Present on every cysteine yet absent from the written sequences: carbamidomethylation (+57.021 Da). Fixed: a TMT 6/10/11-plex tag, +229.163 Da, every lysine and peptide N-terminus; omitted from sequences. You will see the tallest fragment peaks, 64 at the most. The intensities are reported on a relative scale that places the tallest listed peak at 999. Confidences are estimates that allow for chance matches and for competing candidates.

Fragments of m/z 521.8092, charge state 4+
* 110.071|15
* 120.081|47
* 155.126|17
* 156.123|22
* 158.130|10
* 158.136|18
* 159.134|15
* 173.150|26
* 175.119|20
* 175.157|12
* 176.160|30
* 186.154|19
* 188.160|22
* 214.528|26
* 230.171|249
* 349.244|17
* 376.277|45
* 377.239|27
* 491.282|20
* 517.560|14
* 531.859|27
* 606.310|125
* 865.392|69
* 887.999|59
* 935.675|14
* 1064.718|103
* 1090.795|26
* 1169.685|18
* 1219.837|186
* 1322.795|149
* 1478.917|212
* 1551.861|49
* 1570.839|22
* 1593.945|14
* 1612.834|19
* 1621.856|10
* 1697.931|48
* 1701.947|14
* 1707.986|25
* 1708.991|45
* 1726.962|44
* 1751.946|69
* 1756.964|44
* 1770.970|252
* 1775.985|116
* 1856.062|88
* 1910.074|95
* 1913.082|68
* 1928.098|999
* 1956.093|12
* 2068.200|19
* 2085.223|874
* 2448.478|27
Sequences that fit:
1. FNDGSDEKKK [99%]
Modifications: only the fixed ones | Formula: C81[13C]16H158N18[15N]4O27 | Calculated monoisotopic mass: 2083.2085 Da | Explained intensity: 24% | Backbone bonds with an ion: 6 of 9 | Protein: ATP synthase F(1) complex subunit alpha, mitochondrial (ATP5F1A, P25705) | Protein positions: 232-241 | Organism: Homo sapiens | Measured neutral mass: 2083.208 Da
Fragment annotation:
120.081	Imm-F
230.171	whole tag
349.244	a1
376.277	y1
377.239	b1
491.282	b2
606.310	b3
865.392	b6
1090.795	y3
1219.837	y4
1478.917	y7
1593.945	y8
1707.986	y9
1708.991	y9 M+1

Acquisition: In terms of species, the sample is from Homo sapiens. Experimental condition: strain: iPSC line with NKX2-1 GFP and SFTPC tdTomato reporters; material: iPSC-derived alveolar epithelial type 2 cells; genotype: doxycycline-inducible KRAS G12D in AAVS1; extract: whole proteome; tmt mix: doxycycline vs vehicle. Digestion enzyme: trypsin. Instrument used: Q Exactive HF-X. The peak lists were processed by MaxQuant, which moves fragments of known charge to their 1+ m/z.